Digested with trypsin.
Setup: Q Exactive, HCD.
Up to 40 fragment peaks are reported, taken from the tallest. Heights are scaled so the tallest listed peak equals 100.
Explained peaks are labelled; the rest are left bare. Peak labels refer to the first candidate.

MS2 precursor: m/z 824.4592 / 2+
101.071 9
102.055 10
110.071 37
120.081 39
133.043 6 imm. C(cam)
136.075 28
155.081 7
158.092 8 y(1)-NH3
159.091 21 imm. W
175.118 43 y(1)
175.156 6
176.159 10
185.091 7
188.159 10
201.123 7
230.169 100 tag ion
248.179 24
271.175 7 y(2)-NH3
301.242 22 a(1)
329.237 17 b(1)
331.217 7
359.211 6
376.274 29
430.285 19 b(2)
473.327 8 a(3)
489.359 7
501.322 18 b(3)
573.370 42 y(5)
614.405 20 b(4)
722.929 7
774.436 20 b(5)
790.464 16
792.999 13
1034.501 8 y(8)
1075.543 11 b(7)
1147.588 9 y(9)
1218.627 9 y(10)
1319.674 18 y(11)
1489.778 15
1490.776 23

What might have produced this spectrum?
[TMT6plex]-VTALC[Carbamidomethyl]WDTAILR
Est. probability: 99%

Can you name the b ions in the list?
b1, b2, b3, b4, b5 and b7.

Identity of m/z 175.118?
Ion: y(1). m/z: 175.118. Corresponds to the last residue (R), charge 1+.

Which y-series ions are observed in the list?
y1, y5, y8, y9, y10 and y11.